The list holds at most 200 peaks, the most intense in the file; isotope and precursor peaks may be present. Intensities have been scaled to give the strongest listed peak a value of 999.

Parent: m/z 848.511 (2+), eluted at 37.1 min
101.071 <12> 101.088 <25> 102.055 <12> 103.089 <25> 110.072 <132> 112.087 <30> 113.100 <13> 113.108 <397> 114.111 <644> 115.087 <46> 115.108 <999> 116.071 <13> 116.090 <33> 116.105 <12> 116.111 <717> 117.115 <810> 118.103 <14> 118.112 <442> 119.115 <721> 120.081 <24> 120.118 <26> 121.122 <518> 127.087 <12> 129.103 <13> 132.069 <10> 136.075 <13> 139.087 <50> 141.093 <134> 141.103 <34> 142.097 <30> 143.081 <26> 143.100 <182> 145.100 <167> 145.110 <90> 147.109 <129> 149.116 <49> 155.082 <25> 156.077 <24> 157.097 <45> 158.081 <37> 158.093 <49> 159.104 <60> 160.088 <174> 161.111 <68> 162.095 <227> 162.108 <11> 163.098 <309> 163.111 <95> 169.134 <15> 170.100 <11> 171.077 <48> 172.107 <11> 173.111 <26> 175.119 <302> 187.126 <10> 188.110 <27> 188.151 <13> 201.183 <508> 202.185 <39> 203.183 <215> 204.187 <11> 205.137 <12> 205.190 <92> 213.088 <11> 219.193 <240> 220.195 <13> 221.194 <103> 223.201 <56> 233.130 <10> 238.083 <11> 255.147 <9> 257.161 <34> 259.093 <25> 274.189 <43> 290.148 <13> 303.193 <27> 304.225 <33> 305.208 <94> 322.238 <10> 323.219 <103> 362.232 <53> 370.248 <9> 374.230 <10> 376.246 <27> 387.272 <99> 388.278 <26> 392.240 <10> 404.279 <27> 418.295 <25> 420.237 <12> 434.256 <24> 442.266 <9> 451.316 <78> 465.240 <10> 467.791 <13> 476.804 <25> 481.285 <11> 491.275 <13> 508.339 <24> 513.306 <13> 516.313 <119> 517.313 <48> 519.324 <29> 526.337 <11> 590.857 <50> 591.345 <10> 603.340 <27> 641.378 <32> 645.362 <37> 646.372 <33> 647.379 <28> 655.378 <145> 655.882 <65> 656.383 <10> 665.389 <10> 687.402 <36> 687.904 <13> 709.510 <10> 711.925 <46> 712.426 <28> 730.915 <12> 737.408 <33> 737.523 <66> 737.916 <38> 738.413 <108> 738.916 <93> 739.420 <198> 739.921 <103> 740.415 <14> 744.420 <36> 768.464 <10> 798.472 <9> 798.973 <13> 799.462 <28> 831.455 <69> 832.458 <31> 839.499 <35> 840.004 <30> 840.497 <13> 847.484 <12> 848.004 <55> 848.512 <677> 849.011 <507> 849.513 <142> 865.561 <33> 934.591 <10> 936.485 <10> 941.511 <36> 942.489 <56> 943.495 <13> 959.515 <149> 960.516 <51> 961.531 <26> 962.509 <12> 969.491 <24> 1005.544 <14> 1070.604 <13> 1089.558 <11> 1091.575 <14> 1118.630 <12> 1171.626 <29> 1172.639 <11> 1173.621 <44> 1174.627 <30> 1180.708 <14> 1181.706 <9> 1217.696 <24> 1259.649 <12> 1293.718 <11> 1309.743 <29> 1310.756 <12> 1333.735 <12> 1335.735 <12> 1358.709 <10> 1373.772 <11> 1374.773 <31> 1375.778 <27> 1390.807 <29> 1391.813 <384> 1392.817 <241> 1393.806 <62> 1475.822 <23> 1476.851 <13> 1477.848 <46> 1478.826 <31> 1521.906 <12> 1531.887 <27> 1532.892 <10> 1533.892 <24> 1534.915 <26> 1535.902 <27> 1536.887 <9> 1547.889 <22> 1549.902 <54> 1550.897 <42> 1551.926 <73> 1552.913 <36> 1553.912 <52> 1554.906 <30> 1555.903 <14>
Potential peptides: {"(itraq8)-K(itraq8)QSVEEIVR": 0.99}
Formula: C60[13C]14H130N20[15N]2O22; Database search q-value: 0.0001; Organism: Homo sapiens
Explained peaks:
101.071: imm Q
102.055: imm E
112.087: imm R-NH3
113.108: tag reporter
114.111: tag reporter
115.108: tag reporter
116.105: tag reporter
116.111: tag reporter
117.115: tag reporter
118.103: tag reporter
118.112: tag reporter
119.115: tag reporter
120.118: tag reporter
121.122: tag reporter
158.093: y1-NH3
175.119: y1
257.161: y2-NH3
274.189: y2
370.248: y3-NH3
387.272: y3
388.278: y3 M+1
516.313: y4
517.313: y4 M+1
526.337: b4++
590.857: b5++
645.362: y5
655.378: b6++
655.882: b6++ M+1
656.383: b6++ M+2
709.510: a1
711.925: b7++
712.426: b7++ M+1
737.523: b1
744.420: y6
831.455: y7
832.458: y7 M+1
839.499: precursor-H2O++
840.004: precursor-H2O++ M+1
848.512: precursor++
849.011: precursor++ M+1
849.513: precursor++ M+2
865.561: b2
934.591: b3-H2O
941.511: y8-H2O
942.489: y8-NH3
943.495: y8-NH3 M+1
959.515: y8
960.516: y8 M+1
1180.708: b5
1181.706: b5 M+1
1309.743: b6
1310.756: b6 M+1
1521.906: b8

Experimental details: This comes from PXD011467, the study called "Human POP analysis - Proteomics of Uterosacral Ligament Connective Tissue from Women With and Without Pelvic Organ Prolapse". The sample is from Homo sapiens. Recorded for this sample: material: uterosacral ligament connective tissue. Peptides were generated by digestion with trypsin. MS used: Q Exactive.